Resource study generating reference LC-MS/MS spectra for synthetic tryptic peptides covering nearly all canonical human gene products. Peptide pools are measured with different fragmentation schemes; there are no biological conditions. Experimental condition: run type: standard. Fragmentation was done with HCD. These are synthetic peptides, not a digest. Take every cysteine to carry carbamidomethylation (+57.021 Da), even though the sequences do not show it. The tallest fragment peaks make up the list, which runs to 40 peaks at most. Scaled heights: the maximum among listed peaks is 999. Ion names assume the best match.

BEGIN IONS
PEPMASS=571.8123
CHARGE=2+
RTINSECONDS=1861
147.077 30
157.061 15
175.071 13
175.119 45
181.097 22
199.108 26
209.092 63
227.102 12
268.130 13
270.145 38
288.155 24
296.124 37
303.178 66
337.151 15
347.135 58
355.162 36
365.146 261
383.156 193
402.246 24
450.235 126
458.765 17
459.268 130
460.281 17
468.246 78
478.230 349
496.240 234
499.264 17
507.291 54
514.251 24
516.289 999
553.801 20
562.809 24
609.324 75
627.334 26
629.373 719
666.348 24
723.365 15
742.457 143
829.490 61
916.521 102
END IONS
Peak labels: {"175.12": "y1", "303.18": "y2", "402.25": "y3", "459.27": "y4", "516.29": "y5", "629.37": "y6", "742.46": "y7", "829.49": "y8", "916.52": "y9", "458.77": "y9^2+", "507.29": "y10^2+", "227.10": "b2", "514.25": "b5", "627.33": "b6", "499.26": "y5-NH3", "209.09": "b2-H2O", "296.12": "b3-H2O", "383.16": "b4-H2O", "496.24": "b5-H2O", "609.32": "b6-H2O", "666.35": "b7-H2O", "723.37": "b8-H2O", "199.11": "a2", "562.81": "p-H2O^2+", "147.08": "SS-CO internal", "157.06": "SS-H2O internal", "175.07": "SS internal", "270.15": "SSL-H2O internal", "288.16": "SSL internal"}
Rank 1: EPSSLLGGVQR
Posterior probability: 99%
Other candidates: n/a
Molecular formula: C48H83N15O17 | Mass error: +0.8 ppm | Intensity explained: 77% | Cleavages seen: 10 of 10 | Residues whose order the peaks leave open: none